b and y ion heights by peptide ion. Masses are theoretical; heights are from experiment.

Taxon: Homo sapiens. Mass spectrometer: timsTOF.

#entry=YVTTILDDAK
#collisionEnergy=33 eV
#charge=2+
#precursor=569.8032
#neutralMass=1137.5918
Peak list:
263.1390 [58] b2
448.2038 [42] y4
561.2878 [28] y5
674.3719 [91] y6
775.4196 [98] y7
876.4673 [100] y8
975.5357 [38] y9

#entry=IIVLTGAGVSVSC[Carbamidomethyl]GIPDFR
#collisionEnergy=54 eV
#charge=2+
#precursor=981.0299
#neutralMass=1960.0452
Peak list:
322.1874 [24] y2
326.2438 [28] b3
437.2143 [21] y3
534.2671 [100] y4
540.3755 [31] b5
597.3970 [17] b6
704.3726 [8] y6
725.4556 [8] b8
824.5240 [14] b9
951.4353 [7] y8
1050.5037 [22] y9
1137.5358 [33] y10
1236.6041 [8] y11
1293.6256 [17] y12
1421.6842 [15] y14

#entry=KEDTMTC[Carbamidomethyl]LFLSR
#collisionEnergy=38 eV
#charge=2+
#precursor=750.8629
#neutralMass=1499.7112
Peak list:
373.1718 [100] b3
375.2350 [42] y3
474.2195 [61] b4
522.3035 [54] y4
605.2599 [39] b5
635.3875 [20] y5
706.3076 [45] b6
795.4182 [95] y6
896.4658 [82] y7
979.4223 [8] b8
1027.5063 [32] y8
1126.4907 [40] b9
1128.5540 [21] y9
1243.5809 [39] y10
1372.6235 [38] y11

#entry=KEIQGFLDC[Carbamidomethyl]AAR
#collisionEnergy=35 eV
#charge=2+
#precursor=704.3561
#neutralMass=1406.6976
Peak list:
258.1448 [40] b2
371.2289 [22] b3
477.2238 [51] y4
592.2508 [72] y5
703.3774 [60] b6
705.3348 [100] y6
852.4033 [63] y7
909.4247 [70] y8
931.4883 [60] b8
1037.4833 [69] y9
1150.5674 [55] y10
1279.6100 [59] y11

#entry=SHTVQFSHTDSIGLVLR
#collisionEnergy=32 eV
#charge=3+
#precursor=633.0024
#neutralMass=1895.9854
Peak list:
326.1459 [62] b3
387.2714 [38] y3
394.1903 [42] b7^2
462.7198 [66] b8^2
487.2875 [53] y9^2
500.3555 [36] y4
513.2436 [64] b9^2
553.2729 [29] b5
555.8170 [55] y10^2
557.3770 [100] y5
570.7571 [90] b10^2
599.3329 [30] y11^2
614.2731 [38] b11^2
670.4610 [31] y6
672.8671 [34] y12^2
700.3413 [30] b6
736.8964 [40] y13^2
755.8679 [36] b14^2
757.4930 [81] y7
786.4307 [68] y14^2
787.3734 [47] b7
836.9545 [53] y15^2
872.5200 [45] y8
973.5677 [34] y9
1110.6266 [33] y10
1197.6586 [43] y11
1344.7271 [14] y12